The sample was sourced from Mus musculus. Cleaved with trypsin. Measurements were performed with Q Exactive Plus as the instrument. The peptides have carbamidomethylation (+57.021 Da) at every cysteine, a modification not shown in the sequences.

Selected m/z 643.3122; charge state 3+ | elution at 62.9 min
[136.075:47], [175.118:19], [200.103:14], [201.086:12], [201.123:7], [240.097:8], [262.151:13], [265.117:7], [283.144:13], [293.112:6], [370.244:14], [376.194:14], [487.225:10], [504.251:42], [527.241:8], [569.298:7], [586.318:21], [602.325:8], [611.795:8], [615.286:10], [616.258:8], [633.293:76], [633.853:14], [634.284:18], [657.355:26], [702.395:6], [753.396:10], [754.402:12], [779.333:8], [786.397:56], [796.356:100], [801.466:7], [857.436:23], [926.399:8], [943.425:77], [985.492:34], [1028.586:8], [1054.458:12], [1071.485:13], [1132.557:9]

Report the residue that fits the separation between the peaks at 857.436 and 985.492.
The observed gap, 128.056, agrees with the residue mass of glutamine (Q), 128.059.

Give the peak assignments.
796.356: y(6)+, 943.425: y(7)+, 633.293: y(5)+, 786.397: b(8)+, 136.075: immonium Y, 504.251: y(4)+, 985.492: b(10)+, 657.355: b(7)+, 857.436: b(9)+, 586.318: b(6)+, 175.118: y(1)+, 200.103: int. AQ, 370.244: b(4)+, 376.194: y(3)+, 262.151: y(2)+, 1071.485: y(8)+, 1054.458: y(8)-NH3+, 201.086: int. EA, 615.286: y(5)-H2O+, 487.225: y(4)-NH3+, 1132.557: b(11)+, 926.399: y(7)-NH3+, 779.333: y(6)-NH3+, 527.241: y(8)-H2O++, 265.117: int. YE-CO, 293.112: int. YE

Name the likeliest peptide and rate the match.
KAAVSEAEAQFYEQNSR 0.99

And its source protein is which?
Alpha-N-acetylglucosaminidase (Naglu, O88325), residues 625 to 641.

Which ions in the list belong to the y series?
y1, y2, y3, y4, y5, y6, y7 and y8.